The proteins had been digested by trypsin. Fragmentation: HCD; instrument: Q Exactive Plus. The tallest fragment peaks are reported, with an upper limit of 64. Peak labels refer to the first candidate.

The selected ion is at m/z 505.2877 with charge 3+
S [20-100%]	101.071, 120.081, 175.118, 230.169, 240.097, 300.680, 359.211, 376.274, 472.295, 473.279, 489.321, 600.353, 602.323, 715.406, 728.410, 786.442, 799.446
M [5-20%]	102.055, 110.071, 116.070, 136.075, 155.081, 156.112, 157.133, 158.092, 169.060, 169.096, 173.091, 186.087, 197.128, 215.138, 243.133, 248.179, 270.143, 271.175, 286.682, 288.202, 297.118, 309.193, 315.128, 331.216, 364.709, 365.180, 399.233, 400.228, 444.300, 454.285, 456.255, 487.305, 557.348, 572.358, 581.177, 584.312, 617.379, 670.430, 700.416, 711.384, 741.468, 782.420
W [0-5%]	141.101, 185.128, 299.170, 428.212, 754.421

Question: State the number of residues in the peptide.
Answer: 11 residues.

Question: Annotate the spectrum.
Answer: y1 at 175.118, y2 at 288.202, y4 at 473.279, y5 at 602.323, y6 at 715.406, y7 at 786.442, b1 at 359.211, b2 at 472.295, b3 at 600.353, b4 at 728.410, b5 at 799.446, y1-17 at 158.092, y2-17 at 271.175, y3-17 at 399.233, y4-17 at 456.255, y5-18 at 584.312, b2-18 at 454.285, b4-17 at 711.384, b5-17 at 782.420, a1 at 331.216, a2 at 444.300, a3 at 572.358, a4 at 700.416, int(AL-28) at 157.133, int(AL) at 185.128, int(GQ) at 186.087, int(LE-28) at 215.138, int(LE) at 243.133, int(EGQ-18) at 297.118, int(GQL) at 299.170, int(EGQ) at 315.128, int(LEGQ) at 428.212, Q immonium at 101.071, E immonium at 102.055, cleaved tag at 230.169

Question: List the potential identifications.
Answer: [TMT6plex]-ELQQALEGQLR [firm, 99%]

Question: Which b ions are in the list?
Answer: b1, b2, b3, b4 and b5.

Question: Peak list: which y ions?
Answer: y1, y2, y4, y5, y6 and y7.